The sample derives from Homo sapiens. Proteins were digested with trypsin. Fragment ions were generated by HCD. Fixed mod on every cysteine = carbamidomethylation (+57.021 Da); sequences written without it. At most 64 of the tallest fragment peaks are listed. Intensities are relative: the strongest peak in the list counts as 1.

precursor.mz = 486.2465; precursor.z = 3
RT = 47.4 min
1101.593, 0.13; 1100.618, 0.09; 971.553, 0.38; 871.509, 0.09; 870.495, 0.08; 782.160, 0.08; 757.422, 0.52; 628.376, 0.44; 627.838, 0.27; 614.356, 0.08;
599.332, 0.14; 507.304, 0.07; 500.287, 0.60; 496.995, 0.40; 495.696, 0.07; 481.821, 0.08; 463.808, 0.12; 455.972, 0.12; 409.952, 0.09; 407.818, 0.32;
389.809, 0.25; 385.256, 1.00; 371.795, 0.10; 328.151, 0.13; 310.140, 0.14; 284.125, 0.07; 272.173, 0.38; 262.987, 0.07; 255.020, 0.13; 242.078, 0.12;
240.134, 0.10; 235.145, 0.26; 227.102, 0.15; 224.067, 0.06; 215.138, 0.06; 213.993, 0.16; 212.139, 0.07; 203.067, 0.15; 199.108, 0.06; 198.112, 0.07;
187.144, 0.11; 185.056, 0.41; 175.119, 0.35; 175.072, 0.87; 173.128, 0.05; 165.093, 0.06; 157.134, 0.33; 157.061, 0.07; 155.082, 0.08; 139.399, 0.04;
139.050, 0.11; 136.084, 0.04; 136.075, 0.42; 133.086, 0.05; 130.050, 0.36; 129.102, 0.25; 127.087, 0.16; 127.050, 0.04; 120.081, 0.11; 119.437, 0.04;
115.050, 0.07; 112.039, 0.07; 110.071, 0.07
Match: DSGPETLEKDLPR
Estimated probability: 99%
Chemical formula: C61H101N17O24; Theoretical neutral mass: 1455.7205 Da; Precursor error: -2.0 ppm; Taxon: Homo sapiens; Order taken from the database: D1-S2, P4-E5, T6-L7
Annotation:
  385.256 y3
  175.072 a2
  500.287 y4
  757.422 y6
  628.376 y5
  185.056 b2-H2O
  272.173 y2
  971.553 y8
  175.119 y1
  627.838 y11++
  127.087 int GP-CO
  227.102 int PE
  203.067 b2
  599.332 y10++
  310.140 int PET-H2O
  328.151 int PET
  242.078 b3-H2O
  187.144 int TL-CO
  155.082 int GP
  284.125 int GPE
  199.108 int PE-CO
  215.138 int TL